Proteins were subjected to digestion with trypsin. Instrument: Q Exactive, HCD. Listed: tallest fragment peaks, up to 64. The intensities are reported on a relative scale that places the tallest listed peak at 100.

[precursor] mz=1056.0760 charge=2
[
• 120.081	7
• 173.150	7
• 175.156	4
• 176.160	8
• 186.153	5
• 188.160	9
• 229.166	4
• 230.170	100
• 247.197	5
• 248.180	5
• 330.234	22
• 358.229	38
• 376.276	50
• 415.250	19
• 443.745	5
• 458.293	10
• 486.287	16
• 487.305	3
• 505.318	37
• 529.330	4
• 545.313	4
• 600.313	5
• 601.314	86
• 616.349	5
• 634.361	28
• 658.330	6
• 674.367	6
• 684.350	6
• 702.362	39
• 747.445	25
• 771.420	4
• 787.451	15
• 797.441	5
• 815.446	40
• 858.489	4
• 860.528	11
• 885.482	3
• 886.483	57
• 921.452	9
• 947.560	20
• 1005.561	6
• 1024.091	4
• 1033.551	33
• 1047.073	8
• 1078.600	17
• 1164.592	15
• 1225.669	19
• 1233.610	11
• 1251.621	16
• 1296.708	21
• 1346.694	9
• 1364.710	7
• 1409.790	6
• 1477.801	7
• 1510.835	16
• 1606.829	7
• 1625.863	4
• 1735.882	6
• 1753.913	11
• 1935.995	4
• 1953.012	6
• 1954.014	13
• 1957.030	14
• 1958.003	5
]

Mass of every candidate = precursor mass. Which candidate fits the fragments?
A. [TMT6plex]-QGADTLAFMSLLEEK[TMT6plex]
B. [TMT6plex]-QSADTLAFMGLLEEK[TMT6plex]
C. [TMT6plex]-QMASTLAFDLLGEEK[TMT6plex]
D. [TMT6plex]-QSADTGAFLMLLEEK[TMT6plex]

Choice A, [TMT6plex]-QGADTLAFMSLLEEK[TMT6plex]. Ion types: b and y; matched: 27 for A, 12 for B, 8 for C and 12 for D.

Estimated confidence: 99%
Marked peaks: imm. F 120.08; whole tag 230.17; a1 330.23; b1 358.23; y1 376.28; b2 415.25; a3 458.29; b3 486.29; y2-H2O 487.31; y2 505.32; b4 601.31; y3-H2O 616.35; y3 634.36; a5 674.37; b5-H2O 684.35; b5 702.36; y4 747.45; a6 787.45; b6-H2O 797.44; b6 815.45; a7 858.49; y5 860.53; b7 886.48; y6 947.56; a8 1005.56; b8 1033.55; precursor-H2O++ 1047.07; y7 1078.60; b9 1164.59; y8 1225.67; b10-H2O 1233.61; b10 1251.62; y9 1296.71; b11-H2O 1346.69; b11 1364.71; y10 1409.79; b12 1477.80; y11 1510.84; b13 1606.83; y12 1625.86; b14 1735.88; y14 1753.91